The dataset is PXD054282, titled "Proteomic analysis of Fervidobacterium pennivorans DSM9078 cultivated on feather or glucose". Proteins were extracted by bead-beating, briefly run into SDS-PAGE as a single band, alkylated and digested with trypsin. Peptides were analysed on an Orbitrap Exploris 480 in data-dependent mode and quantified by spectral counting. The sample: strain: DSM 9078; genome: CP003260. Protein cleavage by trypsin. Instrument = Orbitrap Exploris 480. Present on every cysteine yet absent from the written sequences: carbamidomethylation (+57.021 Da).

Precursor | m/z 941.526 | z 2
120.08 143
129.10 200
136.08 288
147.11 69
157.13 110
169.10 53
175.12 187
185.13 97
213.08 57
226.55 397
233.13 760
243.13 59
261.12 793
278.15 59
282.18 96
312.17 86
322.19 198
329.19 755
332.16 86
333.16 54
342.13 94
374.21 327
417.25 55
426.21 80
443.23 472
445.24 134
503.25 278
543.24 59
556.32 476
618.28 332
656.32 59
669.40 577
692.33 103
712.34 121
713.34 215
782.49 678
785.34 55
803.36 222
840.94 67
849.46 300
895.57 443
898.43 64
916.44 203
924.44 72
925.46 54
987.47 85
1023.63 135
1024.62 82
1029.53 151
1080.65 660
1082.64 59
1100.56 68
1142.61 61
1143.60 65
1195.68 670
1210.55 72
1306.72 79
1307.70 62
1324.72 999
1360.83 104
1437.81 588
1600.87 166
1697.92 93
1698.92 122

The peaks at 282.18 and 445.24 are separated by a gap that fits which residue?
The gap is 163.06, which matches tyrosine (Y), residue mass 163.06.

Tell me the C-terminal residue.
Arginine, i.e. R.

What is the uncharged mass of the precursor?
With 1.00728 as the proton mass, (m/z − 1.00728) × 2 = 1881.037 Da.

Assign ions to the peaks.
- y1 +R, 175.12
- y3 +PG, 329.19
- y4 +N, 443.23
- y5 +L, 556.32
- y6 +I, 669.40
- y7 +I, 782.49
- y8 +I, 895.57
- y9 +Q, 1023.63
- y10 +G, 1080.65
- y11 +D, 1195.68
- y12 +E, 1324.72
- y13 +L, 1437.81
- y14 +Y, 1600.87
- y15 +P, 1697.92
- y15^2, 849.46
- b2 +LA, 185.13
- b3 +P, 282.18
- b4 +Y, 445.24
- b9, 987.47
- b10 +I, 1100.56
- y3-NH3, 312.17
- y4-NH3, 426.21
- y12-NH3, 1307.70
- y15-NH3^2, 840.94
- a2, 157.13
- a4, 417.25
- int AP, 169.10
- int PY-CO, 233.13
- int LE, 243.13
- int PY, 261.12
- int APY, 332.16
- int PYL, 374.21
- int PYLE, 503.25
- int PYLED, 618.28
- imm Y, 136.08
- y15 13C, 1698.92

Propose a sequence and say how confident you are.
* LAPYLEDGQIIILNPGR (secure)